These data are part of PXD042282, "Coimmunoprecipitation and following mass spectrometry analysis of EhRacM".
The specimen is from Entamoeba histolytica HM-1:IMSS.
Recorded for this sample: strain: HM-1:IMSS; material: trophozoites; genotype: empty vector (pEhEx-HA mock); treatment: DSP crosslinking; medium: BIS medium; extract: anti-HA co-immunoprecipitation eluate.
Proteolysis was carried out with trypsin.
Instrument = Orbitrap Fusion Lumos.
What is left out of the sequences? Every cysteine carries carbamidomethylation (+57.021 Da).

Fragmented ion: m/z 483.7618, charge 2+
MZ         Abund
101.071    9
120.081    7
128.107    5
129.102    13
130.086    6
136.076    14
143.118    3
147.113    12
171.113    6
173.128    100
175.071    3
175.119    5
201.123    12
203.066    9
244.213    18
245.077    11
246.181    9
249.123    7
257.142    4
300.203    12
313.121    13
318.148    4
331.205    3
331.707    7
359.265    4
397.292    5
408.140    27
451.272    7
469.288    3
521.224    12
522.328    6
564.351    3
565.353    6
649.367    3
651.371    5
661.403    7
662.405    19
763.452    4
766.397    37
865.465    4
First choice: TVDEYLVK - confident, 99%
PTMs: none
Molecular formula: C44H71N9O15
Calculated mass: 965.5070 Da
Error: +2.2 ppm
Backbone bonds with an ion: 7 of 7
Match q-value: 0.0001
Precursor neutral mass: 965.509 Da
Fragment annotation:
* 129.102 = y1-H2O
* 130.086 = y1-NH3
* 136.076 = Y immonium
* 147.113 = y1
* 173.128 = a2
* 201.123 = b2
* 245.077 = internal DE
* 246.181 = y2
* 359.265 = y3
* 408.140 = internal DEY
* 521.224 = internal DEYL
* 522.328 = y4
* 651.371 = y5
* 766.397 = y6
* 865.465 = y7